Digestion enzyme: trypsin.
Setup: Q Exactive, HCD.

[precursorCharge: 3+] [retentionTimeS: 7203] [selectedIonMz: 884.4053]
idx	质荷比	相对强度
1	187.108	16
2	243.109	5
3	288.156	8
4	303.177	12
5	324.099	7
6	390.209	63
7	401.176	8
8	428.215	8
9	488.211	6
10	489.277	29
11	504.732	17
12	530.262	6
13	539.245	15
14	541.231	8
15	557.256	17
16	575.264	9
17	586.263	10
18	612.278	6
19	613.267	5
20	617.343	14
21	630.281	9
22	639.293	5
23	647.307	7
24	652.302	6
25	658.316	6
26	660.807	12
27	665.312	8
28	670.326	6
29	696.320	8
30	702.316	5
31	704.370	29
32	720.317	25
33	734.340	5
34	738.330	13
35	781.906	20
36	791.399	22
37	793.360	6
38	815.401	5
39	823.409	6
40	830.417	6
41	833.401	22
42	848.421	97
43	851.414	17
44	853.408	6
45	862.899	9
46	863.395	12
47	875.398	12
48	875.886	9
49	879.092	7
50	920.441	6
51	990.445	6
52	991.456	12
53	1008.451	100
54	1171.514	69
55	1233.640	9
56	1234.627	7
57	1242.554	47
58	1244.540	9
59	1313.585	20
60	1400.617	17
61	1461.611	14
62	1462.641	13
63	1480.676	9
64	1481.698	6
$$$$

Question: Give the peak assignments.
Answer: y2 +QR (303.177), y3 +S (390.209), y4 +V (489.277), y5 +Q (617.343), y6 +S (704.370), y7 +S (791.399), y8 +G (848.421), y9 +C[Carbamidomethyl] (1008.451), y9^2+ (504.732), y10 +Y (1171.514), y10^2+ (586.263), y11 +A (1242.554), y12 +A (1313.585), y13 +S (1400.617), b2 +SV (187.108), b3 +T (288.156), b6 +GTE (575.264), b7 +Y (738.330), b8 +I (851.414), b15 (1480.676), y8-18 (830.417), y9-18 (990.445), y11-17^2+ (613.267), b5-18 (428.215), b6-18 (557.256), b7-18 (720.317), b8-18 (833.401), b9-18 (920.441), internal NQ (243.109), internal YC[Carbamidomethyl] (324.099), internal SANQ (401.176)

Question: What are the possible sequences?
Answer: SVTGTEYISANQSAAYC[Carbamidomethyl]GSSQVSQR [99%]

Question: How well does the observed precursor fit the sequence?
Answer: A theoretical m/z of 884.4049 puts the error at +0.4 ppm.